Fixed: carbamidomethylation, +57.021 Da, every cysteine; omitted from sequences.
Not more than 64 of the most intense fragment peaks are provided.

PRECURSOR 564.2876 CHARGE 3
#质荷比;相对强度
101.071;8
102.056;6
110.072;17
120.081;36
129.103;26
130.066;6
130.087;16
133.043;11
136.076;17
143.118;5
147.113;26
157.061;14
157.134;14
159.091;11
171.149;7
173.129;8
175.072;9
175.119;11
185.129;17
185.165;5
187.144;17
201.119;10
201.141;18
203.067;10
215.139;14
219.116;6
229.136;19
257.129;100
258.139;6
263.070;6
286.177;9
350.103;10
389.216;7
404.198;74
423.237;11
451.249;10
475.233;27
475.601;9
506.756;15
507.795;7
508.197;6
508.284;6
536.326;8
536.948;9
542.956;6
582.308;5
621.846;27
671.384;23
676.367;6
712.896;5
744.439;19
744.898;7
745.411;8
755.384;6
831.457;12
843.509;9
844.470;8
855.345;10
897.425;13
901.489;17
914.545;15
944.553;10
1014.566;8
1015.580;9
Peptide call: SDM[Oxidation]VDLLGPRPFAEK (confident, 99%)
Modified residues: oxidation on M3
Calculated monoisotopic mass: 1689.8396 Da
Precursor error: +0.8 ppm
Backbone bonds with an ion: 7 of 14
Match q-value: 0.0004
Organism: Gallus gallus
Measured neutral mass: 1689.841 Da
Labelled peaks: 102.056 is immonium E | 120.081 is immonium F | 129.103 is y1-H2O | 130.066 is y2-NH3(2+) | 130.087 is y1-NH3 | 147.113 is y1 | 175.072 is a2 | 203.067 is b2 | 350.103 is b3 | 451.249 is y8(2+) | 507.795 is y9(2+) | 542.956 is precursor-CH4SO(3+) | 621.846 is y11(2+) | 671.384 is y12(2+) | 712.896 is y13-CH4SO(2+) | 744.898 is y13(2+) | 844.470 is y7 | 901.489 is y8 | 1014.566 is y9

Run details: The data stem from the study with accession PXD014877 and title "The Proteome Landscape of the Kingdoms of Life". Automated in-StageTip (PreOmics iST) lysis, reduction and alkylation at 95 °C, trypsin/LysC digestion; eukaryotic peptides fractionated into 8 high-pH reversed-phase fractions; nanoLC on uPAC micropillar columns, label-free DDA on Q Exactive HF-X. The sample: organism: Gallus gallus; fraction: high-pH fraction 7. Cleaved with trypsin. MS/MS fragmentation: HCD.